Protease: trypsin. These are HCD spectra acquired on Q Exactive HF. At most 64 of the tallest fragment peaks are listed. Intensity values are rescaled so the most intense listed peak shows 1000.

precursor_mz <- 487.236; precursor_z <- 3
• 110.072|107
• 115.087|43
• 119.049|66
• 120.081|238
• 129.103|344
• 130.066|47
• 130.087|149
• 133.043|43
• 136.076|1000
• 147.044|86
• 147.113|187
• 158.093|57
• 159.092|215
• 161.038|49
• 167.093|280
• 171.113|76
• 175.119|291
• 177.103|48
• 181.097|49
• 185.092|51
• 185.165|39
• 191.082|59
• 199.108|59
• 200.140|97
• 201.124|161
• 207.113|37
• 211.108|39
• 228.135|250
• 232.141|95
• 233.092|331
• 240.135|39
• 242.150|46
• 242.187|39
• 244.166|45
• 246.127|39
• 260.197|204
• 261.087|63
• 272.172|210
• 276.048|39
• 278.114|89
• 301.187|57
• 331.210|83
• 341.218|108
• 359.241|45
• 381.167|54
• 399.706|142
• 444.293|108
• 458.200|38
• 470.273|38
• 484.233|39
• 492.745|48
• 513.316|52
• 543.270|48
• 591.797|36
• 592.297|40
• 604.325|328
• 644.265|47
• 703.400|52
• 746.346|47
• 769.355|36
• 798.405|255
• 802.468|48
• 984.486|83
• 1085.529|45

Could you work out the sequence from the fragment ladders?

The neutral mass calculated from the precursor m/z 487.236 and charge 3+ is 1458.686 Da.

Series: y; read from: C-terminus; start: water plus a proton (19.018):
y1 175.119: +156.101 = R
y2 232.141: +57.022 = G
y3 331.210: +99.069 = V
y4 444.293: +113.083 = L/I
y5 604.325: +160.032 = C(+57.02)
y6 798.405: +194.080 = H(+57.02)
y7 984.486: +186.081 = W
y8 1085.529: +101.043 = T
MH+ - last y ion: 374.16 = a gap of unknown composition

From these steps alone: <gap 374.16>TWH[Carbamidomethyl]C[Carbamidomethyl]LVGR. Read L as L or I.

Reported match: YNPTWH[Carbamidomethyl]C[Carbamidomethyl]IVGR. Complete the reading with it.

The gap of 374.16 is YNP, calculated 374.159.
Whole peptide: calculated 1458.683 Da, measured 1458.686.

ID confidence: 90%
Peak annotations: Imm-H at 110.07, Imm-C(cam) at 133.04, Imm-Y at 136.08, y1-NH3 at 158.09, Imm-W at 159.09, int(PT-CO) at 171.11, y1 at 175.12, int(PT-H2O) at 181.10, int(PT) at 199.11, y2 at 232.14, b2-NH3 at 261.09, b2 at 278.11, y3 at 331.21, int(WH[Carbamidomethyl]) at 381.17, y6²⁺ at 399.71, y4 at 444.29, b4-H2O at 458.20, y7-NH3²⁺ at 484.23, y7²⁺ at 492.75, y8²⁺ at 543.27, y9²⁺ at 591.80, y9²⁺ isotope at 592.30, y5 at 604.33, y6 at 798.41, y7 at 984.49, y8 at 1085.53